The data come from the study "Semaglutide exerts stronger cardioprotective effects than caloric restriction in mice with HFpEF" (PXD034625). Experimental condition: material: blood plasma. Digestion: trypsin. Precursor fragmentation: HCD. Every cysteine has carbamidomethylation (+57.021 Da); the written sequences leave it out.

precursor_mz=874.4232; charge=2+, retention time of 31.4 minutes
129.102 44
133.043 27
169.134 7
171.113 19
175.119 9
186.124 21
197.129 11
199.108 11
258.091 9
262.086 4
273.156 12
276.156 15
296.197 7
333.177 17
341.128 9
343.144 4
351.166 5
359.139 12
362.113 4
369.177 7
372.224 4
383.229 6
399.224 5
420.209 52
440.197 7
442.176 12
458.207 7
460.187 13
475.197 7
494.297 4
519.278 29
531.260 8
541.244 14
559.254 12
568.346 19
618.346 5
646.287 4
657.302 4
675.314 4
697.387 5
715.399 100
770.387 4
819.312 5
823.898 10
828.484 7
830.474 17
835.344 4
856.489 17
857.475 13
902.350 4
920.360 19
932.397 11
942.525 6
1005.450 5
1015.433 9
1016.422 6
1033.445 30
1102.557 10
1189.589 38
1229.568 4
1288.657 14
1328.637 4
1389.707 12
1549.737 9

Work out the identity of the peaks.
y2 +KE = 276.156, y3 +G = 333.177, y4 +S = 420.209, y5 +V = 519.278, y6 +V = 618.346, y7 +P = 715.399, y8 +I = 828.484, y9 +N = 942.525, y10 +C = 1102.557, y11 +S = 1189.589, y12 +V = 1288.657, y13 +T = 1389.707, y14 +C = 1549.737, y15++ +P = 823.898, b2 +TP = 199.108, b3 +C = 359.139, b4 +T = 460.187, b5 +V = 559.254, b6 +S = 646.287, b8 +CN = 920.360, b9 +I = 1033.445, b11 +PV = 1229.568, b12 +V = 1328.637, y7-H2O = 697.387, b3-H2O = 341.128, b4-H2O = 442.176, b5-H2O = 541.244, b8-H2O = 902.350, b9-H2O = 1015.433, b9-NH3 = 1016.422, a2 = 171.113, a5 = 531.260, a9 = 1005.450, int(PV-CO) = 169.134, int(GK) = 186.124, int(PV) = 197.129, int(PC) = 258.091, int(CT) = 262.086, int(SGK) = 273.156, int(PVV) = 296.197, int(SCN) = 362.113, int(VSGK) = 372.224, int(PVVS) = 383.229, int(PCTV) = 458.207, int(SCNI) = 475.197, int(PVVSGK) = 568.346, imm(C(cam)) = 133.043

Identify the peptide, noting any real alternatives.
TPCTVSCNIPVVSGKE
Assignment confidence: 0.99
Next best: none

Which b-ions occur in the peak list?
b2, b3, b4, b5, b6, b8, b9, b11 and b12.

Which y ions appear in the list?
y2, y3, y4, y5, y6, y7, y8, y9, y10, y11, y12, y13, y14 and y15.

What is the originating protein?
Fibrinogen beta chain (Fgb, Q8K0E8), residues 215 to 230.